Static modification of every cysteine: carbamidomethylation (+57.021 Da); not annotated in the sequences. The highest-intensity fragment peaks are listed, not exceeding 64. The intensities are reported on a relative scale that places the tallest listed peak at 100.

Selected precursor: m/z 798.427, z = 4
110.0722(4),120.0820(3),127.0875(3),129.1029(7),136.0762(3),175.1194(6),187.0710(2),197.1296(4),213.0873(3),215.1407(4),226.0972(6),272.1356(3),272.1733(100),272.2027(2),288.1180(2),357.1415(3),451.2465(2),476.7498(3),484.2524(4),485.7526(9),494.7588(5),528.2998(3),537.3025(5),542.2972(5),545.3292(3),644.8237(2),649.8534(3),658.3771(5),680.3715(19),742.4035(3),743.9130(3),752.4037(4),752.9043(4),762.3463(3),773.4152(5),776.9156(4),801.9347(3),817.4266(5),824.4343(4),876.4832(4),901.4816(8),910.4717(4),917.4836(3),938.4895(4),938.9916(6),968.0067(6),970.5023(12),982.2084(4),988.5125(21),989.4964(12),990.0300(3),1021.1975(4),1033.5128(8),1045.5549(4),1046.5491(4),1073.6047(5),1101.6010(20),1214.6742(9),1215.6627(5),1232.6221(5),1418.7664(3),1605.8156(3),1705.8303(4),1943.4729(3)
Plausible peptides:
1. STTLRVDQSILTGESVSVIK(carb)HTDPVPDPR, 0.85
Chemical formula: C136H228N40O48
Calculated mass: 3189.6630 Da
Bond coverage: 13 of 28
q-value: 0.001
Precursor neutral mass: 3189.679 Da
Order taken from the database: S1-D7, G13-S15, S17-K20, H21-D23, P24-V25, P26-D27
Marked peaks: 175.12 [y1] | 272.17 [y2] | 484.25 [y4] | 680.37 [y6] | 1033.51 [y9] | 752.40 [y13++] | 801.93 [y14++] | 938.49 [y17++] | 1045.55 [y19++] | 773.42 [b7] | 901.48 [b8] | 451.25 [b8++] | 988.51 [b9] | 494.76 [b9++] | 1101.60 [b10] | 1214.67 [b11] | 658.38 [b12++] | 542.30 [b5-NH3] | 970.50 [b9-H2O] | 485.75 [b9-H2O++] | 649.85 [b12-NH3++] | 742.40 [b14-H2O++] | 1073.60 [a10] | 187.07 [int. GE] | 197.13 [int. PV] | 213.09 [int. DP] | 215.14 [int. TL] | 288.12 [int. TGE] | 110.07 [H immonium] | 752.90 [y13++ M+1] | 938.99 [y17++ M+1]

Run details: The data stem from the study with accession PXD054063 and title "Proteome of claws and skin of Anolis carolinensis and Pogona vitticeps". The study covers Anolis carolinensis and Pogona vitticeps. The peptides result from digestion with trypsin. These are HCD spectra acquired on Orbitrap Exploris 480.